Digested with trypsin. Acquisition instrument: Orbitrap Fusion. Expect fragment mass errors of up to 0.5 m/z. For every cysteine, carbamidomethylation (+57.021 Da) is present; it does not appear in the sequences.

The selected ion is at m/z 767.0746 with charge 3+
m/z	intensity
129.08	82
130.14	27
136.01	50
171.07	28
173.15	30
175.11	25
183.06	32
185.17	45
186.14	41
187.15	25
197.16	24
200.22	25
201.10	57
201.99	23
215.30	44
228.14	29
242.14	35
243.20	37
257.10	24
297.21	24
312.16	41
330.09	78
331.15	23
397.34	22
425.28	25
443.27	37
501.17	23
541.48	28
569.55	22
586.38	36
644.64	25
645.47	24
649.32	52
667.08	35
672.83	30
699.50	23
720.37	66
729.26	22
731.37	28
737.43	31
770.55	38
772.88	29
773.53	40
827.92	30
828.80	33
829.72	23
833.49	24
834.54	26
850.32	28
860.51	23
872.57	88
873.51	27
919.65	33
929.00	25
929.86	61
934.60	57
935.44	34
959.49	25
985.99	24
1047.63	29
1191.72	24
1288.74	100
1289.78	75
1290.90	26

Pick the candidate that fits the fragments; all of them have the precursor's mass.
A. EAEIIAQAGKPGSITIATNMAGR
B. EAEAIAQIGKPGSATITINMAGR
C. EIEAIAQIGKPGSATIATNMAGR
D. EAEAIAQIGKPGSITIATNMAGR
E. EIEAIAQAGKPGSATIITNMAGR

Answer: A

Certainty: firm
Peak identities: 1288.74 -> y13; 872.57 -> y18(2+); 330.09 -> b3; 1289.78 -> y13 iso1; 720.37 -> y7; 934.60 -> y9; 201.10 -> b2; 649.32 -> y6; 312.16 -> b3-H2O; 443.27 -> b4; 935.44 -> y9 iso1; 183.06 -> b2-H2O; 737.43 -> y15(2+) or b7-H2O; 173.15 -> a2; 827.92 -> y17-H2O(2+); 772.88 -> y16(2+); 1047.63 -> y10; 425.28 -> b4-H2O; 929.00 -> y19(2+); 175.11 -> y1; 833.49 -> y8; 1191.72 -> y12; 985.99 -> y20(2+)